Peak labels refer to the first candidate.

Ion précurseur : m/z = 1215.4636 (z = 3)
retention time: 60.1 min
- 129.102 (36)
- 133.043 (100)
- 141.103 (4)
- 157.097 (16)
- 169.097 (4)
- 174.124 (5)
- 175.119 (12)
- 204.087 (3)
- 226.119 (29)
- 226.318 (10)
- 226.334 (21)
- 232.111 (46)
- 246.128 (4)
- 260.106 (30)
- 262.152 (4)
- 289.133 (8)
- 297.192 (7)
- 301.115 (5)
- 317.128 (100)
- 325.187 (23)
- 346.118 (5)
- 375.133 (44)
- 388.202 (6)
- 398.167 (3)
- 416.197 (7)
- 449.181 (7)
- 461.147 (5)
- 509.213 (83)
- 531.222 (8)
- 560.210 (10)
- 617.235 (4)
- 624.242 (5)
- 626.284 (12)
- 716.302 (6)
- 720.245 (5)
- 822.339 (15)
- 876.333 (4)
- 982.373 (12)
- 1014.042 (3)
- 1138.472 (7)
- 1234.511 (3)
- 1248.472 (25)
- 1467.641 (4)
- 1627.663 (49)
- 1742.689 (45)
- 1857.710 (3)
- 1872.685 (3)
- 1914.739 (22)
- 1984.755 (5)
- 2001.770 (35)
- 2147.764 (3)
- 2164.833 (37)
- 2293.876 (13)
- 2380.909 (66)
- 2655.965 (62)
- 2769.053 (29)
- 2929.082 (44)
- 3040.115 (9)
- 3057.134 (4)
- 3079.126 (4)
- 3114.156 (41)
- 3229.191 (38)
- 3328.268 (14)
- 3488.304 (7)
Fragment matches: y1 175.119 | y2 262.152 | y4 509.213 | y5 624.242 | y7 822.339 | y8 982.373 | y9 1138.472 | y10²⁺ 626.284 | y12 1467.641 | y13 1627.663 | y14 1742.689 | y15 1857.710 | y16 1914.739 | y17 2001.770 | y18 2164.833 | y19 2293.876 | y20 2380.909 | y21²⁺ 1248.472 | y22 2655.965 | y23 2769.053 | y24 2929.082 | y25 3057.134 | y26 3114.156 | y27 3229.191 | y28 3328.268 | y29 3488.304 | b2 157.097 | b3 317.128 | b4 416.197 | b5 531.222 | b7 716.302 | b8 876.333 | y17-NH3 1984.755 | y25-NH3 3040.115 | a2 129.102 | a3 289.133 | a4 388.202 | int VC[+57.0215]-CO 232.111 | int VC[+57.0215] 260.106 | int DGQ 301.115 | int GQC[+57.0215] 346.118 | int C[+57.0215]VD 375.133 | int DGQC[+57.0215] 461.147 | C(cam) immonium 133.043
ID: GVC[+57.0215]VDGQC[+57.0215]IC[+57.0215]DSEYSGDDC[+57.0215]SELRC[+57.0215]PTDC[+57.0215]SSR, 99%
Mods: carbamidomethylation on C3, carbamidomethylation on C8, carbamidomethylation on C10, carbamidomethylation on C19, carbamidomethylation on C24 and carbamidomethylation on C28; Chemical formula: C138H218N44O60S6; Precursor error: +0.2 ppm; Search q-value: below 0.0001; Protein: Tenascin-R (Tnr, Q05546); Stretches of unproven order: G1-V2, S20-E21, P25-T26, C28-S29

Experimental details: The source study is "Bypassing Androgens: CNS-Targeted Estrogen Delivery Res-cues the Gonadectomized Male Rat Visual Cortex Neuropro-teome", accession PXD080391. The sample under study is from Rattus norvegicus. Sample details: strain: Brown Norway; material: visual cortex; treatment: orchiectomy. Cleavage enzyme: trypsin. For these measurements the instrument was Orbitrap Exploris 480.